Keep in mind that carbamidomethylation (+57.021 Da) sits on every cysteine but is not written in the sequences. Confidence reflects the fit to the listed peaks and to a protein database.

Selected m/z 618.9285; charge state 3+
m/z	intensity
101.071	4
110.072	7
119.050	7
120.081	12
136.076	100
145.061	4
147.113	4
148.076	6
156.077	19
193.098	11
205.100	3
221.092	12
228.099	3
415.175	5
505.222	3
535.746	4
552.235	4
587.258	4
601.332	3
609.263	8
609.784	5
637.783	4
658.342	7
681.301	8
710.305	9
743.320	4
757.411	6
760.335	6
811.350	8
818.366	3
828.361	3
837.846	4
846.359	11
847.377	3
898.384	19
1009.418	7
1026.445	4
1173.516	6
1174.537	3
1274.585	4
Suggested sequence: YGDGTSTFQSTTGHCVH 99%
Chemical formula: C77H111N23O29S | Error: -0.1 ppm | Bond coverage: 14 of 16 | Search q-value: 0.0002 | Measured neutral mass: 1853.764 Da | Cleavage: one end was not made by the enzyme | Residues whose order the peaks leave open: G4-T5, C15-V16
Labelled peaks:
ion	m/z
y1+	156.077
y3+	415.175
y4+	552.235
y5+	609.263
y6+	710.305
y7+	811.350
y8+	898.384
y9+	1026.445
y10+	1173.516
y10++	587.258
y11++	637.783
y12++	681.301
y14++	760.335
y16++	846.359
b2+	221.092
y9-NH3+	1009.418
y16-NH3++	837.846
a2+	193.098
immonium Q	101.071
immonium H	110.072
immonium F	120.081
immonium Y	136.076

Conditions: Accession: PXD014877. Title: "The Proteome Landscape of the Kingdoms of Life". Sample details: organism: Gallus gallus; fraction: high-pH fraction 7. Enzyme used for proteolysis: trypsin. The fragmentation method was HCD, and the measurements were made on Q Exactive.